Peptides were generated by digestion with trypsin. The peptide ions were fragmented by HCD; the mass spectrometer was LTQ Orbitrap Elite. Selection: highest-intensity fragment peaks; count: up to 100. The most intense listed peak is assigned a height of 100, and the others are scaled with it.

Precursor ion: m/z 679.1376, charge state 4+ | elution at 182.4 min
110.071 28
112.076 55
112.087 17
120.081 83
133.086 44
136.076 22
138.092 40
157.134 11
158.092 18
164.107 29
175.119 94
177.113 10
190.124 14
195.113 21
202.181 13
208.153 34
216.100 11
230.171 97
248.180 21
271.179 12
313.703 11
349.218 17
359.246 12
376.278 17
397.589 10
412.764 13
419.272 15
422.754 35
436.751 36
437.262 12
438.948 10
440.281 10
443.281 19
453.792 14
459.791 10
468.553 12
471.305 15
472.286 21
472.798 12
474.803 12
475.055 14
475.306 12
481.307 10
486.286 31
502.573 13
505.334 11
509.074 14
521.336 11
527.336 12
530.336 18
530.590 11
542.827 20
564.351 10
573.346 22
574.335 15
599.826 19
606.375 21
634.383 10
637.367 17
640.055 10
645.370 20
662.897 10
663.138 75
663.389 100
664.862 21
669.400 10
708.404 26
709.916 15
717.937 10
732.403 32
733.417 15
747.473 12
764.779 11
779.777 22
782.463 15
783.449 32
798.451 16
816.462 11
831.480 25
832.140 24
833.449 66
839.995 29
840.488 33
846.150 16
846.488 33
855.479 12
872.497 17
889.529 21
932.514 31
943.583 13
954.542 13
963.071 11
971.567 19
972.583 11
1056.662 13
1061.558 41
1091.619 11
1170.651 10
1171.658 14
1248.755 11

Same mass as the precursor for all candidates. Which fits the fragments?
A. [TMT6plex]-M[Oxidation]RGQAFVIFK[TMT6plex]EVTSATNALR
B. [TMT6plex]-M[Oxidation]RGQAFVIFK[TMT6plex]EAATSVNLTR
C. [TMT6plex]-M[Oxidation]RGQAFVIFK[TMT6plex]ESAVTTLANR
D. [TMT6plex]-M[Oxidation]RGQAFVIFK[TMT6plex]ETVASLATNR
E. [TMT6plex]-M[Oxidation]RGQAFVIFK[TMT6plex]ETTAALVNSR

It is A, [TMT6plex]-M[Oxidation]RGQAFVIFK[TMT6plex]EVTSATNALR. The b and y ions that match come to 14 for A, 9 for B, 10 for C, 12 for D and 10 for E.

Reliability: near certain
Interpreted peaks: 112.087 imm. R-NH3, 120.081 imm. F, 158.092 y1-NH3, 175.119 y1, 230.171 intact tag, 271.179 y2-NH3, 359.246 y3, 574.335 y5, 634.383 internal FK[TMT6plex]E, 645.370 y6, 663.138 parent-CH4SO⁴⁺, 663.389 parent-CH4SO⁴⁺ isotope, 709.916 y11²⁺, 732.403 y7, 779.777 y19³⁺, 783.449 y12²⁺, 831.480 y13-NH3²⁺, 833.449 y8, 839.995 y13²⁺, 872.497 b6-CH4SO, 889.529 y14²⁺, 932.514 y9, 954.542 y15-NH3²⁺, 963.071 y15²⁺, 971.567 b7-CH4SO, 1061.558 y10